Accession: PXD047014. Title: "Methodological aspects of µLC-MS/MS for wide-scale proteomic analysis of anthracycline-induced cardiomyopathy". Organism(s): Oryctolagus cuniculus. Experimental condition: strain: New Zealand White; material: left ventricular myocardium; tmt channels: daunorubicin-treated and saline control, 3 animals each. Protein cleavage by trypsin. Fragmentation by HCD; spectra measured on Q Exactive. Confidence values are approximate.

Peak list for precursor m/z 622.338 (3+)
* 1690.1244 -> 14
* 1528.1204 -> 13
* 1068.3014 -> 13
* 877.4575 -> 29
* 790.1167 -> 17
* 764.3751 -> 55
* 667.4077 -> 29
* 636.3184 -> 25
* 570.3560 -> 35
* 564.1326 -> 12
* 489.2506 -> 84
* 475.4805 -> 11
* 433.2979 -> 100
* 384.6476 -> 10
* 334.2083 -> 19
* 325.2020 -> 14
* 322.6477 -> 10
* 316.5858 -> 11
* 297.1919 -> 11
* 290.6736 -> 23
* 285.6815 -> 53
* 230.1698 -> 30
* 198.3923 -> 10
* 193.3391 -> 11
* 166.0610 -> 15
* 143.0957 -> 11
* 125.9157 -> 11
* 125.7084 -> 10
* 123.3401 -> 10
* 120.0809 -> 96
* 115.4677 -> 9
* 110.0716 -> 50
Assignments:
110.07 H immonium
120.08 F immonium
230.17 intact tag
285.68 y3 2+
334.21 y4 2+
433.30 y2
489.25 b3
570.36 y3
636.32 b4
667.41 y4
764.38 b5
877.46 b6
Top candidate: [TMT6plex]-SGDFQLFSSPHGK[TMT6plex] (0.99)
Monoisotopic mass: 1863.9885 Da
Share of listed intensity explained: 71%
Bonds covered: 7 of 12
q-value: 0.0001
Neutral mass: 1863.992 Da
Order not fixed by the main ion series: S1-D3, F7-S9, G12-K13